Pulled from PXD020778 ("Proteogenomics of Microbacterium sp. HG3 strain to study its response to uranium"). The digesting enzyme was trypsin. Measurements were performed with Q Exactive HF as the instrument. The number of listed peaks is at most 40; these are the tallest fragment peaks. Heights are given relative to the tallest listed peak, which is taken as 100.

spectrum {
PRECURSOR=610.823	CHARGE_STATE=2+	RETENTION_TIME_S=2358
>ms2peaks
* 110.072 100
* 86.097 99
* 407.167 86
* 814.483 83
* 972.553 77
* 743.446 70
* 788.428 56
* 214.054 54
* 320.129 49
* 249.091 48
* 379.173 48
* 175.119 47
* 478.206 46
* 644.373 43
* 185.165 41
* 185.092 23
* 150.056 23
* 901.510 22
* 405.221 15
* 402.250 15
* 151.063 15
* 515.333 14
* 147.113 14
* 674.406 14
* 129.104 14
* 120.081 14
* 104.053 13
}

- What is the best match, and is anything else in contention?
  (-17.03)-QSAHAVEIGGIR (near certain, 99%)

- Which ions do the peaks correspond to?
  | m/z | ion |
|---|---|
| 110.072 | immonium H |
| 86.097 | immonium L/I |
| 407.167 | b4 |
| 814.483 | y8 |
| 743.446 | y7 |
| 379.173 | a4 |
| 175.119 | y1 |
| 478.206 | b5 |
| 644.373 | y6 |
| 402.250 | y4 |
| 515.333 | y5 |

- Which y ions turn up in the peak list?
  y1, y4, y5, y6, y7 and y8.